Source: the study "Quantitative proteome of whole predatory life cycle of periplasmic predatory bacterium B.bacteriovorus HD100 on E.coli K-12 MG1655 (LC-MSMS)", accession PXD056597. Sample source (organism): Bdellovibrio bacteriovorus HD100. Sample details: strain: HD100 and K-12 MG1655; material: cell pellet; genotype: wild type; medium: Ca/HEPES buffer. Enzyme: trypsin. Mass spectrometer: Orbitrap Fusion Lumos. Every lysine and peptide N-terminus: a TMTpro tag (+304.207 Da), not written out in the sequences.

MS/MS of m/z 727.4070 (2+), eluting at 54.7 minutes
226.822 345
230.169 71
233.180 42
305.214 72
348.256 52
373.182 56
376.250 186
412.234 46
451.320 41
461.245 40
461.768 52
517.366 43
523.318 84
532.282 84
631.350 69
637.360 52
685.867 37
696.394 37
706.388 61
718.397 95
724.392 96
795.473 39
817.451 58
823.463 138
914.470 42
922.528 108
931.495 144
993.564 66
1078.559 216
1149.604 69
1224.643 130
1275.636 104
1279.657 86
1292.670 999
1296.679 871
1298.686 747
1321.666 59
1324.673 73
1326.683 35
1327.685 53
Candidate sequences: {"AFNSVVAAGGTR": "high"}
Mods: only the fixed ones
Chemical formula: C57[13C]7H105N17[15N]2O19
Calculated mass: 1452.8010 Da
Precursor mass error: -1.0 ppm
Explained intensity: 31%
Cleavages seen: 7 of 11
Protein match: Uncharacterized FAD-dependent dehydrogenase (Bd1860, Q6MLZ3)
Location: 374-385
Organism: Bdellovibrio bacteriovorus
Residues whose order the peaks leave open: A8-R12
Identified fragments: 1078.559: y11; 376.250: b1; 931.495: y10; 823.463: b5; 922.528: b6; 724.392: b4; 718.397: precursor-H2O^2; 523.318: b2; 532.282: y6; 305.214: tag ion; 631.350: y7; 993.564: b7; 706.388: b4-H2O; 817.451: y9; 373.182: y4-NH3; 348.256: a1; 637.360: b3; 914.470: y10-NH3; 461.245: y5; 696.394: a4